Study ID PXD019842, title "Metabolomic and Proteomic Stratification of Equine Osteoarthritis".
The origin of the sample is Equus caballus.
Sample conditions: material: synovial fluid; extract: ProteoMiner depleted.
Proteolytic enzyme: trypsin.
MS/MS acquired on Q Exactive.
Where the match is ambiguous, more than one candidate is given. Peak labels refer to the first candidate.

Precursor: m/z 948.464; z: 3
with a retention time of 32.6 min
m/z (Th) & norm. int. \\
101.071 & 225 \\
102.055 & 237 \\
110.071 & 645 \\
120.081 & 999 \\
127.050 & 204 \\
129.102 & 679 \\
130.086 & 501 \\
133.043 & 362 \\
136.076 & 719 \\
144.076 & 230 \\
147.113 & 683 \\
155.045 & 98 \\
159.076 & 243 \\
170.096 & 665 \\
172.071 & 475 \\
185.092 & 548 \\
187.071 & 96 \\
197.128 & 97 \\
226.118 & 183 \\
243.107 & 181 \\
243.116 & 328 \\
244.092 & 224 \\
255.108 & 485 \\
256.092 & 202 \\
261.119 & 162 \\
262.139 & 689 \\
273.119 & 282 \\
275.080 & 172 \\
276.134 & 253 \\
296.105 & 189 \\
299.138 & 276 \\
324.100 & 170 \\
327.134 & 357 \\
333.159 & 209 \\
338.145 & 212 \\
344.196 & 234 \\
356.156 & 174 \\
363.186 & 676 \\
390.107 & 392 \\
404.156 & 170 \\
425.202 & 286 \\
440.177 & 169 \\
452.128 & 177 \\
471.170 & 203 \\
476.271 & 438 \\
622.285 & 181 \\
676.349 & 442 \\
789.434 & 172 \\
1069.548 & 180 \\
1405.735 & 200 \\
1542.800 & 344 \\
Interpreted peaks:
147.113: y1
262.139: y2
363.186: y3
476.271: y4
676.349: y6
789.434: y7
1405.735: y13
1542.800: y14
1069.548: y19^2+
172.071: b2
273.119: b3
129.102: y1-H2O
130.086: y1-NH3
155.045: b2-NH3
255.108: b3-H2O
256.092: b3-NH3
356.156: b4-H2O
144.076: a2
159.076: internal GT
296.105: internal C[+57.0215]Y-CO
324.100: internal C[+57.0215]Y
471.170: internal C[+57.0215]YF
102.055: Imm-E
110.071: Imm-H
120.081: Imm-F
133.043: Imm-C(cam)
136.076: Imm-Y
Rank 1: NGTTTAC[+57.0215]YFATIHTDSSLLLAEITDK
Probability correct: 90%
Competing matches: none found
PTMs: carbamidomethylation on C7; Molecular formula: C123H195N31O44S; Intensity explained: 64%; Cleavages seen: 11 of 25; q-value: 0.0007; Species: Equus caballus; Precursor neutral mass: 2842.370 Da